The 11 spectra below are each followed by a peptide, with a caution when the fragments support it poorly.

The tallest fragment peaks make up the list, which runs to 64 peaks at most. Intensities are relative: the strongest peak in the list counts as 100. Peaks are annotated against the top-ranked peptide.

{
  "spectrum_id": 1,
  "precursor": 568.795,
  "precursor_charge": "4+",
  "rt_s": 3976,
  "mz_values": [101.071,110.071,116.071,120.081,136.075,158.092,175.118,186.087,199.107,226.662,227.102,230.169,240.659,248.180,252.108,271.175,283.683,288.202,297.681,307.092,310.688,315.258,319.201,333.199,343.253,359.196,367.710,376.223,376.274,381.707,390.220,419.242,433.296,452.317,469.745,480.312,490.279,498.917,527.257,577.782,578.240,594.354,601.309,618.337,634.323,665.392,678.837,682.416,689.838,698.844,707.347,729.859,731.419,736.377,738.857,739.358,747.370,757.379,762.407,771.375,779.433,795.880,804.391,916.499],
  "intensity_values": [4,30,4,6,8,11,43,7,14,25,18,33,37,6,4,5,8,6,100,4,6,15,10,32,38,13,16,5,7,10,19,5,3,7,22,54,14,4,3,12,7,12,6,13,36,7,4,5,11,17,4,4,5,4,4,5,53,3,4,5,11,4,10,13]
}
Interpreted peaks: 101.071 (imm(Q)), 110.071 (imm(H)), 158.092 (y1-NH3), 175.118 (y1), 186.087 (internal NA), 199.107 (internal PE-CO), 227.102 (internal PE), 230.169 (cleaved tag), 240.659 (b2^2), 252.108 (internal HN), 271.175 (y2-NH3), 288.202 (y2), 297.681 (b3^2), 315.258 (a1), 333.199 (b4^2), 343.253 (b1), 381.707 (b5-NH3^2), 390.220 (b5^2), 419.242 (y3), 452.317 (a2), 480.312 (b2), 490.279 (y4), 527.257 (y9^2), 577.782 (y10^2), 578.240 (internal PELTD[+21.9819]), 594.354 (b3), 601.309 (y5-NH3), 618.337 (y5), 634.323 (y11^2), 665.392 (b4), 678.837 (b10^2), 689.838 (y12-H2O^2), 698.844 (y12^2), 707.347 (b11^2), 731.419 (y6), 738.857 (y13-NH3^2), 739.358 (y13-NH3^2 iso1), 747.370 (y13^2), 762.407 (b5-NH3), 771.375 (b12^2), 779.433 (b5), 795.880 (y14-NH3^2), 804.391 (y14^2), 916.499 (y8)
Interpretation: [+229.1629]-IHNANPELTDGQIQAMLR with a sodium ion in place of a proton (+21.982 Da) (unlocalised) [probable, 90%]

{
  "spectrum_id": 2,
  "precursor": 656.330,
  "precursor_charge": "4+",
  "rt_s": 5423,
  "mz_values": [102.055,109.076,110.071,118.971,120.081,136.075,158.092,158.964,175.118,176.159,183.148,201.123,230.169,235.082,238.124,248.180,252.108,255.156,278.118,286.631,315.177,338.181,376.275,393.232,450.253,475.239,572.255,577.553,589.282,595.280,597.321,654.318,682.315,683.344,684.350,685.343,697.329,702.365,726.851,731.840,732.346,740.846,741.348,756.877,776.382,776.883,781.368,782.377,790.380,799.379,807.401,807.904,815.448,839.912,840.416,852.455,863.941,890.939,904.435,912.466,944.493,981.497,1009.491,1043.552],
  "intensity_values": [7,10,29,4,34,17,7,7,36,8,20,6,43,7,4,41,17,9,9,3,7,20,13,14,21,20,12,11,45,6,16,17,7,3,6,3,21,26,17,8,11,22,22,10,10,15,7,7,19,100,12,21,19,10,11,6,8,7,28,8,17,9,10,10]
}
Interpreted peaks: no ion series assigned
Interpretation: unknown

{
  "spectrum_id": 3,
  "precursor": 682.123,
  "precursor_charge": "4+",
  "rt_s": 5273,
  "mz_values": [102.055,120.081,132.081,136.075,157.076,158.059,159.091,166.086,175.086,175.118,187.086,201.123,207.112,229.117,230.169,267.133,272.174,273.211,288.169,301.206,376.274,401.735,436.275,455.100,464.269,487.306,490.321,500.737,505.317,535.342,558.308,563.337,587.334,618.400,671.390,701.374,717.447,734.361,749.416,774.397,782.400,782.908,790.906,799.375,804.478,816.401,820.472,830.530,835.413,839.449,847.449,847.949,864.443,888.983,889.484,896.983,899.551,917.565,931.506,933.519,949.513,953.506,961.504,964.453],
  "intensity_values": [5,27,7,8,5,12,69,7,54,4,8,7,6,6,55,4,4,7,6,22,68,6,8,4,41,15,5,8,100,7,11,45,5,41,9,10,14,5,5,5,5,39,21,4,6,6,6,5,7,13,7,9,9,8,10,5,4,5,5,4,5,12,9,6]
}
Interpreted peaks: 102.055 (imm(E)), 136.075 (imm(Y)), 159.091 (imm(W)), 201.123 (internal DL-CO), 229.117 (internal DL), 230.169 (cleaved tag), 273.211 (a1), 301.206 (b1), 376.274 (y1), 401.735 (y4-H2O^2), 436.275 (a2), 464.269 (b2), 487.306 (y2-H2O), 505.317 (y2), 535.342 (a3), 563.337 (b3), 587.334 (internal NK[+229.1629]D), 618.400 (y3), 701.374 (internal DNNK[+229.1629]), 749.416 (b4), 774.397 (b9-NH3^2), 782.908 (b9^2), 820.472 (y4), 839.449 (b10^2), 864.443 (b5), 888.983 (b11^2), 889.484 (b11^2 iso1), 931.506 (y5-H2O), 949.513 (y5), 953.506 (b12^2)
Interpretation: [+229.1629]-AYVWDNNK[+229.1629]DLVEW[+15.9949]LEK[+229.1629] [favoured, 75%]

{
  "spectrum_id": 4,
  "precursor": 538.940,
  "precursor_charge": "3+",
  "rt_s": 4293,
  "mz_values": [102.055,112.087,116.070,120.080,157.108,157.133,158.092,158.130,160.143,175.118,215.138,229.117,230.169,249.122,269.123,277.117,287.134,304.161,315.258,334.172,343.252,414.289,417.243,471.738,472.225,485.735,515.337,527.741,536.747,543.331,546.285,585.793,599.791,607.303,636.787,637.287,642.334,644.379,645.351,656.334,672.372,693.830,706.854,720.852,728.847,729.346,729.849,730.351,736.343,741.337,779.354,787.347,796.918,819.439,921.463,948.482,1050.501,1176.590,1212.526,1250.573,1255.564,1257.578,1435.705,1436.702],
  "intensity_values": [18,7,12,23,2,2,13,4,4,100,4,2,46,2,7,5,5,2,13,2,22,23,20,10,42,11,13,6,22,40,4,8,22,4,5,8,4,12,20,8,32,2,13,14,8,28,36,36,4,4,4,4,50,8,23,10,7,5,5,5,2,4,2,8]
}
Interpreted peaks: 102.055 (imm(E)), 112.087 (imm(R-NH3)), 120.080 (imm(F)), 157.108 (y1-H2O), 158.092 (y1-NH3), 175.118 (y1), 229.117 (internal EV), 230.169 (cleaved tag), 249.122 (internal EF-CO), 277.117 (internal EF), 287.134 (y2-NH3), 304.161 (y2), 315.258 (a1), 334.172 (y5^2), 343.252 (b1), 414.289 (b2), 417.243 (y3), 472.225 (y7^2), 515.337 (a3), 527.741 (y8-H2O^2), 536.747 (y8^2), 543.331 (b3), 636.787 (y10^2), 637.287 (y10^2 iso1), 644.379 (a4), 672.372 (b4), 779.354 (y6-NH3), 819.439 (b5), 948.482 (b6)
Interpretation: [+229.1629]-IAEEFEVELER + a sodium ion in place of a proton (+21.982 Da) (site open) [probable, 90%]

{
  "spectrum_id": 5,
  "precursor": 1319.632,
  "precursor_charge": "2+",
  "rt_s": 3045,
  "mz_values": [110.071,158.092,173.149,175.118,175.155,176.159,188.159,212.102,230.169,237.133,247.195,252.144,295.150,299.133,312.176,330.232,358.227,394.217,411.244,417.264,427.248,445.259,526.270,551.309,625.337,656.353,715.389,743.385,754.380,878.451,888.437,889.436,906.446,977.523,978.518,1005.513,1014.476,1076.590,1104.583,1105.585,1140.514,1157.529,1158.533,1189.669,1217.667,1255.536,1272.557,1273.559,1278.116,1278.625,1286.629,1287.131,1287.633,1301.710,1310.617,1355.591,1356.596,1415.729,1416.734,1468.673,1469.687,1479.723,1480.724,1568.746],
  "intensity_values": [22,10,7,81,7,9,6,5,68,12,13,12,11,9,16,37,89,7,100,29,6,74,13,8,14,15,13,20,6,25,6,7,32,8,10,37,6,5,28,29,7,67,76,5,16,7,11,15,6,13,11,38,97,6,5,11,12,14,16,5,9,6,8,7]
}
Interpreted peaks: 110.071 (imm(H)), 158.092 (y1-NH3), 175.118 (y1), 212.102 (internal PN), 230.169 (cleaved tag), 237.133 (internal VH), 295.150 (y2-NH3), 299.133 (internal SPN), 312.176 (y2), 330.232 (a1), 358.227 (b1), 394.217 (y3-NH3), 411.244 (y3), 417.264 (a2), 427.248 (b2-H2O), 445.259 (b2), 526.270 (y4), 625.337 (y5), 656.353 (b4), 715.389 (a5), 743.385 (b5), 754.380 (y6), 878.451 (a6), 888.437 (b6-H2O), 889.436 (b6-H2O iso1), 906.446 (b6), 977.523 (a7), 978.518 (a7 iso1), 1005.513 (b7), 1076.590 (a8), 1104.583 (b8), 1105.585 (b8 iso1), 1140.514 (y10-NH3), 1157.529 (y10), 1158.533 (y10 iso1), 1189.669 (a9), 1217.667 (b9), 1255.536 (y11-NH3), 1272.557 (y11), 1273.559 (y11 iso1), 1286.629 (p-CH4SO^2), 1287.131 (p-CH4SO^2 iso1), 1287.633 (p-CH4SO^2 iso2), 1355.591 (y12-CH4SO), 1356.596 (y12-CH4SO iso1), 1415.729 (b11-CH4SO), 1416.734 (b11-CH4SO iso1), 1468.673 (y13-CH4SO), 1469.687 (y13-CH4SO iso1), 1479.723 (b11), 1480.724 (b11 iso1)
Interpretation: [+229.1629]-QSPNSYVVIM[+15.9949]N[+0.9840]GSC[+57.0215]VEVDVHR at M+2 [probable, 90%]
Calculated monoisotopic mass: 2635.2573 Da; Backbone bonds with an ion: 16 of 20

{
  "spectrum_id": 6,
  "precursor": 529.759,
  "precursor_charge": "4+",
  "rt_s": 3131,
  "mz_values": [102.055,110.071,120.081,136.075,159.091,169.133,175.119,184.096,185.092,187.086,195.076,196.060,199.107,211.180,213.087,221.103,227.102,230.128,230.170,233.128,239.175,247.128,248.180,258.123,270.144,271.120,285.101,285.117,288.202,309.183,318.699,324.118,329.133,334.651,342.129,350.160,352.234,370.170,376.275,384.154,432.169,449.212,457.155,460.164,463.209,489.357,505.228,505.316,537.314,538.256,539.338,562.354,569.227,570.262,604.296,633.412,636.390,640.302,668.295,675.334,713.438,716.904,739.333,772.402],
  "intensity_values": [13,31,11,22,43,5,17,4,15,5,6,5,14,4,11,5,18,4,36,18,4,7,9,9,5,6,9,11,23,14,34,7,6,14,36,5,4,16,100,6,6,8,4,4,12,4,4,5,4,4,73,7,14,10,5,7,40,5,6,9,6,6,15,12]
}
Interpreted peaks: 102.055 (imm(E)), 110.071 (imm(H)), 120.081 (imm(F)), 136.075 (imm(Y)), 159.091 (imm(W)), 185.092 (internal DP-CO), 199.107 (internal PE-CO), 213.087 (internal DP), 221.103 (b2-CH4SO), 227.102 (internal PE), 230.128 (internal AW-CO), 230.170 (cleaved tag), 258.123 (internal AW), 285.101 (b2), 285.117 (b4^2), 318.699 (y3^2), 324.118 (internal DPE-H2O), 334.651 (b5^2), 342.129 (internal DPE), 370.170 (b6^2), 376.275 (y1), 432.169 (b3), 457.155 (internal DPED), 463.209 (b7^2), 505.228 (b4-CH4SO), 538.256 (y7-NH3^2), 539.338 (y2), 569.227 (b4), 570.262 (b9^2), 604.296 (b5-CH4SO), 636.390 (y3), 640.302 (a5), 668.295 (b5), 675.334 (b6-CH4SO), 739.333 (b6)
Interpretation: HM[+15.9949]FHVAWVDPEDPYK[+229.1629] [probable, 95%]; H[+15.9949]MFHVAWVDPEDPYK[+229.1629] [outside chance, 5%]
The site of the modification is ambiguous.
Calculated monoisotopic mass: 2115.0087 Da; Backbone bonds with an ion: 10 of 14; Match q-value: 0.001

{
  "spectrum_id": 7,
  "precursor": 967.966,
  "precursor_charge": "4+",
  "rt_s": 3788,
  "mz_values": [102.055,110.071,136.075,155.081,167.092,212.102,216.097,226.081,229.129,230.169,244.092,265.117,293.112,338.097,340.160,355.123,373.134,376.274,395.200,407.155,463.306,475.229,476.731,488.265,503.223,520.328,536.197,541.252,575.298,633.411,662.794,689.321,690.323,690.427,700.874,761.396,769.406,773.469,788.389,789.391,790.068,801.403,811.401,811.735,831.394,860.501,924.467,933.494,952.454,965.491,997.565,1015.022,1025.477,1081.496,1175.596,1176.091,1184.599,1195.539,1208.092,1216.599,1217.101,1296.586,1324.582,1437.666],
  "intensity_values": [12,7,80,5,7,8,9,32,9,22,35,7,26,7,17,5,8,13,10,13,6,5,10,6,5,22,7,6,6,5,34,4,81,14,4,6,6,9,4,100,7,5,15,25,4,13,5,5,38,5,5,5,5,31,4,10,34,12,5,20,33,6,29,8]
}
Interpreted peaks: 102.055 (imm(E)), 110.071 (imm(H)), 136.075 (imm(Y)), 155.081 (internal PG), 212.102 (internal PGG), 216.097 (internal TN), 226.081 (internal EN-H2O), 230.169 (cleaved tag), 244.092 (internal EN), 265.117 (internal YT), 293.112 (internal YE), 340.160 (internal PGGQ), 355.123 (internal ENE-H2O), 373.134 (internal ENE), 376.274 (y1), 407.155 (internal YEN), 463.306 (y2), 488.265 (b3), 503.223 (internal PGGQY), 520.328 (y3), 536.197 (internal YENE), 541.252 (internal FQAH[+57.0215]), 575.298 (b4), 633.411 (y4), 690.323 (b5), 690.427 (y5), 761.396 (a6), 769.406 (y12-CH4SO^2), 773.469 (y6-CH4SO), 789.391 (b6), 801.403 (y12^2), 811.401 (y20^3), 811.735 (y20^3 iso1), 860.501 (y7-CH4SO), 933.494 (y15-CH4SO^2), 952.454 (b7), 965.491 (y15^2), 1081.496 (b8), 1184.599 (y20-CH4SO^2), 1195.539 (b9), 1208.092 (y20-NH3^2), 1216.599 (y20^2), 1217.101 (y20^2 iso1), 1296.586 (a10), 1324.582 (b10), 1437.666 (b11)
Interpretation: [+229.1629]-SGNSDVYENEIPGGQYTNLHFQAH[+57.0215]SM[+15.9949]GLGSK[+229.1629] [uncertain, 40%]; [+229.1629]-SGNSDVYENEIPGGQYTNLH[+57.0215]FQAHSM[+15.9949]GLGSK[+229.1629] [outside chance, 30%]
The site of the modification is ambiguous.

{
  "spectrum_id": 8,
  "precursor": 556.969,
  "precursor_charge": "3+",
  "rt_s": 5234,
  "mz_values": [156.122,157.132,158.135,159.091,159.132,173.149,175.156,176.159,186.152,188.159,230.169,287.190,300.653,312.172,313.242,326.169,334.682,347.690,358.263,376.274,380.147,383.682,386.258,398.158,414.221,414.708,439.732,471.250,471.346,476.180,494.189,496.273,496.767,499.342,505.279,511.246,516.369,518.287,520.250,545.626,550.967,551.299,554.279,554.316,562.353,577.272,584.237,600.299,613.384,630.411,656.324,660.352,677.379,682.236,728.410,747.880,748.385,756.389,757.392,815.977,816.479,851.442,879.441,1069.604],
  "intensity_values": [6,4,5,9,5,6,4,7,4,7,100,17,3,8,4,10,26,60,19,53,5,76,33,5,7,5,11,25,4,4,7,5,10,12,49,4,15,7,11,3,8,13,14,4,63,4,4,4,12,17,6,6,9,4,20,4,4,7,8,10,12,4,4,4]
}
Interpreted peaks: no ion series assigned
Interpretation: none found

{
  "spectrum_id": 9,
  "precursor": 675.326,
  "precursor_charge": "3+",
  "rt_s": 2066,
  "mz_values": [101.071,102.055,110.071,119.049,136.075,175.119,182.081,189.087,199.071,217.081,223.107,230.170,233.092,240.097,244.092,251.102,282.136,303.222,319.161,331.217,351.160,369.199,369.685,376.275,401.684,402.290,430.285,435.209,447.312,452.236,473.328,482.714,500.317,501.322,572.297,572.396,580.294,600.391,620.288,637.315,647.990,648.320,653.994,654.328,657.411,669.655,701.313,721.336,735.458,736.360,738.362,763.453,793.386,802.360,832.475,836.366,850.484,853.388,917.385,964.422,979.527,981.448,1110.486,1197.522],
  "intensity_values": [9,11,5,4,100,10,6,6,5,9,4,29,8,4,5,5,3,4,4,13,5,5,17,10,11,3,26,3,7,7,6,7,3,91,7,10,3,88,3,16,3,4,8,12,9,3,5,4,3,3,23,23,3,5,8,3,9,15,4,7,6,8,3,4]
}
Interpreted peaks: 101.071 (imm(Q)), 102.055 (imm(E)), 110.071 (imm(H)), 136.075 (imm(Y)), 175.119 (y1), 189.087 (internal SE-CO), 199.071 (internal SE-H2O), 217.081 (internal SE), 223.107 (internal YS-CO), 230.170 (cleaved tag), 233.092 (internal YS-H2O), 244.092 (internal QD), 251.102 (internal YS), 303.222 (a1), 319.161 (y5-CH4SO^2), 331.217 (b1), 351.160 (y5^2), 369.199 (y2), 369.685 (y6-CH4SO^2), 401.684 (y6^2), 402.290 (a2), 430.285 (b2), 452.236 (y3-CH4SO), 473.328 (a3), 501.322 (b3), 572.396 (a4), 580.294 (y4-CH4SO), 600.391 (b4), 637.315 (y5-CH4SO), 653.994 (p-CH4SO^3), 654.328 (p-CH4SO^3 iso1), 669.655 (p-NH3^3), 701.313 (y5), 735.458 (a5), 738.362 (y6-CH4SO), 763.453 (b5), 802.360 (y6), 832.475 (b6-H2O), 850.484 (b6), 853.388 (y7-CH4SO), 917.385 (y7), 979.527 (b7), 981.448 (y8-CH4SO), 1110.486 (y9-CH4SO), 1197.522 (y10-CH4SO)
Interpretation: [+229.1629]-TVAVYSEQDTGQM[+15.9949]H[+57.0215]R [favoured, 75%]

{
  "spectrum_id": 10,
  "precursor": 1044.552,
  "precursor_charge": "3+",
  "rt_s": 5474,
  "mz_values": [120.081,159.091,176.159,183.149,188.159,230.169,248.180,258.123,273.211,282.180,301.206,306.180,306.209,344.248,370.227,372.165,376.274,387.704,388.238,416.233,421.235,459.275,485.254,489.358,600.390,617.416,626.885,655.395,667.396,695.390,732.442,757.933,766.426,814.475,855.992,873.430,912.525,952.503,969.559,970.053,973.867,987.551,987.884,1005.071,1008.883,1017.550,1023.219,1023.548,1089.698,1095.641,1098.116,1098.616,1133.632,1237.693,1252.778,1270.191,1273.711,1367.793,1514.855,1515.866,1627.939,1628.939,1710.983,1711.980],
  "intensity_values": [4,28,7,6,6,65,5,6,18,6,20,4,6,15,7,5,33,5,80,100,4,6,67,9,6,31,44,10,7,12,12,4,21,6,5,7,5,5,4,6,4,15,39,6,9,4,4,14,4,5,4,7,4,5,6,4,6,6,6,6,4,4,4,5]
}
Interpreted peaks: 120.081 (imm(F)), 159.091 (imm(W)), 230.169 (cleaved tag), 258.123 (internal AW), 273.211 (a1), 301.206 (b1), 372.165 (internal WAN), 376.274 (y1), 388.238 (a2), 416.233 (b2), 489.358 (y2), 600.390 (y3-NH3), 617.416 (y3), 626.885 (y6^2), 732.442 (y4), 757.933 (y8^2), 814.475 (y9^2), 873.430 (b6), 1023.219 (p-CH4SO^3), 1089.698 (y5), 1270.191 (y17-NH3^2), 1367.793 (y7), 1514.855 (y8), 1515.866 (y8 iso1), 1627.939 (y9), 1628.939 (y9 iso1), 1710.983 (y10-CH4SO), 1711.980 (y10-CH4SO iso1)
Interpretation: [+229.1629]-ADC[+57.0215]P[+15.9949]IAWANLM[+15.9949]LFDYK[+229.1629]DQLK[+229.1629] [uncertain, 50%]; [+229.1629]-ADC[+57.0215]P[+15.9949]IAW[+15.9949]ANLMLFDYK[+229.1629]DQLK[+229.1629] [outside chance, 10%]; [+229.1629]-ADC[+57.0215]PIAW[+15.9949]ANLM[+15.9949]LFDYK[+229.1629]DQLK[+229.1629] [outside chance, 10%]
The site of the modification is ambiguous.

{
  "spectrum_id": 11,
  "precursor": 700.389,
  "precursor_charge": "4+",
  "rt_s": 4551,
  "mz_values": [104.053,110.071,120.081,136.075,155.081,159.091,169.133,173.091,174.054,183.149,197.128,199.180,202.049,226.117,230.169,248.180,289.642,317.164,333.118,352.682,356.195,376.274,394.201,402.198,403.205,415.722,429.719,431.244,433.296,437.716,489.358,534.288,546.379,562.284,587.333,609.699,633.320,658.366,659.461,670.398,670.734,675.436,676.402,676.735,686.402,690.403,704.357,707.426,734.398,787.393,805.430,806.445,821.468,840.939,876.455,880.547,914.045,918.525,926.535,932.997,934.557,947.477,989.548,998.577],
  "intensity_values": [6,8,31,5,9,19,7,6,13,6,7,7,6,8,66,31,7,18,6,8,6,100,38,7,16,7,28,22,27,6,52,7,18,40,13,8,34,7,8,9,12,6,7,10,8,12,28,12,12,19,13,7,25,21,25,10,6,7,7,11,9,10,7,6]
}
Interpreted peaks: 104.053 (imm(M)), 120.081 (imm(F)), 155.081 (internal AT-H2O), 159.091 (imm(W)), 173.091 (internal AT), 230.169 (cleaved tag), 333.118 (internal NW[+31.9898]), 376.274 (y1), 431.244 (b2), 489.358 (y2), 534.288 (a3), 562.284 (b3), 587.333 (internal NK[+229.1629]D), 633.320 (b4), 658.366 (internal NK[+229.1629]DA), 690.403 (y3-NH3), 704.357 (b5), 707.426 (y3), 734.398 (internal FNK[+229.1629]D), 787.393 (b6-H2O), 821.468 (y4), 840.939 (b12^2), 926.535 (y11^2), 932.997 (b14^2), 934.557 (y5), 947.477 (b8), 989.548 (b15^2)
Interpretation: [+229.1629]-SNMAATAAFNK[+229.1629]DALLNW[+31.9898]LK[+229.1629] [probable, 90%]
Calculated monoisotopic mass: 2797.5405 Da; Backbone bonds with an ion: 11 of 18; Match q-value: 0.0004

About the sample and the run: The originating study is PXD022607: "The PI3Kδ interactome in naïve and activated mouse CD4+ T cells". The analysed material came from Mus musculus. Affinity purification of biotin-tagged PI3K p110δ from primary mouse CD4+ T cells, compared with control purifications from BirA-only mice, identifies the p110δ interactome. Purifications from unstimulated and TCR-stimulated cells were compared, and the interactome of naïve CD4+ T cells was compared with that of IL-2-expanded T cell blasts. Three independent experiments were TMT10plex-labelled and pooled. Sample conditions: material: CD4+ T cell blasts; extract: streptavidin affinity purification; mixed: p110δ-AviTag vs control pull-down, unstimulated vs TCR-stimulated. Digestion enzyme: trypsin. How were the spectra acquired? On Q Exactive Plus, using HCD.